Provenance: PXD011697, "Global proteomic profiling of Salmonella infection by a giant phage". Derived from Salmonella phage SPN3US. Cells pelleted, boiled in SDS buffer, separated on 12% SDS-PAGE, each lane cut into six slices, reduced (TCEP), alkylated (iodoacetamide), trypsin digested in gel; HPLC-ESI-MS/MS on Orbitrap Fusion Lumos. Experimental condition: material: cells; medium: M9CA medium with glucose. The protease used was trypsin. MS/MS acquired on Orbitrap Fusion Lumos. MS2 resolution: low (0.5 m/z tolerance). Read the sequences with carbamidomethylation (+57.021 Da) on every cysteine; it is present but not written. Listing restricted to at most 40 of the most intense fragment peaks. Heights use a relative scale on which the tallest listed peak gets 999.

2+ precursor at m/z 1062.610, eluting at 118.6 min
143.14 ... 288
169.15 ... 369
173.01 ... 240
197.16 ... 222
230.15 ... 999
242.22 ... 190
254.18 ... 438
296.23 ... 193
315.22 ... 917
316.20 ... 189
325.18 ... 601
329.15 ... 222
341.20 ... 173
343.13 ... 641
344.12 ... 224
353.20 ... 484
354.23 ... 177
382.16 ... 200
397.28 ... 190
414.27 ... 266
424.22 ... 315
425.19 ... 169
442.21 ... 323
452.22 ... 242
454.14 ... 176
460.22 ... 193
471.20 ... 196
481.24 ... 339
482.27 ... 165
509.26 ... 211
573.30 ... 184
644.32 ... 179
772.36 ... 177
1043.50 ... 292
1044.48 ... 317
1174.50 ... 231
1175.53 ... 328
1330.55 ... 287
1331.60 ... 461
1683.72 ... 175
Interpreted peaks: 460.22 -> y4, 573.30 -> y5, 644.32 -> y6, 772.36 -> y7, 1043.50 -> y10, 1174.50 -> y11, 1330.55 -> y13, 173.01 -> b2, 230.15 -> b3, 343.13 -> b4, 442.21 -> b5, 325.18 -> b4-H2O, 424.22 -> b5-H2O, 481.24 -> b6-H2O, 315.22 -> a4, 414.27 -> a5, 471.20 -> a6
Ranking:
#1 TAGIVGPVVGVMGTLQALEAIK - 0.99
Modified residues: none; Formula: C95H166N24O28S; Calculated mass: 2123.2024 Da